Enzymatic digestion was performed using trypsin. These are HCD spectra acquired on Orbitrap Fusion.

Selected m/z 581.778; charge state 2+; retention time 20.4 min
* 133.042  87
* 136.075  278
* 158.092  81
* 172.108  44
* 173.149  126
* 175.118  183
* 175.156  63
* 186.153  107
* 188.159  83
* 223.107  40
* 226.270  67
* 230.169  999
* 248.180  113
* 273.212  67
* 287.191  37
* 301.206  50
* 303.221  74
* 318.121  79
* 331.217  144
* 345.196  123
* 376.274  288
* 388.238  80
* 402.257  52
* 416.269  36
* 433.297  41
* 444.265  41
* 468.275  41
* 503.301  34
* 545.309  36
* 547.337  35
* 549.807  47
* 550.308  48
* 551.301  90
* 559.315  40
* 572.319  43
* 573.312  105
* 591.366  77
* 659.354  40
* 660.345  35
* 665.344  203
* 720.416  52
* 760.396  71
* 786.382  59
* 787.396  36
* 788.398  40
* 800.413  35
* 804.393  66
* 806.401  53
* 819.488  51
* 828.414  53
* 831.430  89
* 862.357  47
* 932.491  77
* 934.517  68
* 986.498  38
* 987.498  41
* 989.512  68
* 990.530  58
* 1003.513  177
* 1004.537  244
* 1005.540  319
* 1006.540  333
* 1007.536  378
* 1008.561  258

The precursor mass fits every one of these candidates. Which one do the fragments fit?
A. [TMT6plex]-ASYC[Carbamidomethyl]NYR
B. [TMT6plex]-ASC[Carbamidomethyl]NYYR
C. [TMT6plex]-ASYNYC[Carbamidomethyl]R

C, i.e. [TMT6plex]-ASYNYC[Carbamidomethyl]R.

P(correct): 99%
Fragment ions:
mz,ion
230.17,whole tag
136.08,imm. Y
665.34,b4
175.12,y1
551.30,b3
133.04,imm. C(cam)
158.09,y1-NH3
388.24,b2
318.12,y2-NH3
273.21,a1
828.41,b5
301.21,b1
862.36,y6
800.41,a5